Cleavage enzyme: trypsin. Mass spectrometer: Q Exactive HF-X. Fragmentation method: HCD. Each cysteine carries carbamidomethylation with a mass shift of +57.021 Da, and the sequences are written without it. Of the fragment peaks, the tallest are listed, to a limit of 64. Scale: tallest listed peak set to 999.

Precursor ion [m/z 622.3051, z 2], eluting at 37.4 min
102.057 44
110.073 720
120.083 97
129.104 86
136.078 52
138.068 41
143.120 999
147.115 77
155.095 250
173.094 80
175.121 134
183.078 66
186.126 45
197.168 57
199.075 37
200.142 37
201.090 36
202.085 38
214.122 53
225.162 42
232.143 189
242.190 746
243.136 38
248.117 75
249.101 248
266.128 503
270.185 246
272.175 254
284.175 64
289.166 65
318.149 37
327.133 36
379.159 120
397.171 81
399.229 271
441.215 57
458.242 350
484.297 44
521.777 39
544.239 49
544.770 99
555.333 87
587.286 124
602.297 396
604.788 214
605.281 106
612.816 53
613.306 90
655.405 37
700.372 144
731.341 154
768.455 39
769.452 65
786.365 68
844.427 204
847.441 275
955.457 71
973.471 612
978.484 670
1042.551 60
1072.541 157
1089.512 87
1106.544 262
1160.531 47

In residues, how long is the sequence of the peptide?
10 amino acid residues.

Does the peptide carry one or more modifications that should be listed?
Modifications to report: none.

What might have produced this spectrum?
HQMFLEPEGR (secure)

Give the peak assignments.
y1 = 175.121 | y2 = 232.143 | y4 = 458.242 | y5 = 587.286 | y6 = 700.372 | y7 = 847.441 | y8 = 978.484 | y9 = 1106.544 | b2 = 266.128 | b3 = 397.171 | b4 = 544.239 | b6 = 786.365 | y4-NH3 = 441.215 | y9-NH3 = 1089.512 | y9-H2O(2+) = 544.770 | b2-H2O = 248.117 | b2-NH3 = 249.101 | b3-H2O = 379.159 | prec-H2O(2+) = 613.306 | internal-LE = 243.136 | immonium E = 102.057 | immonium H = 110.073 | immonium F = 120.083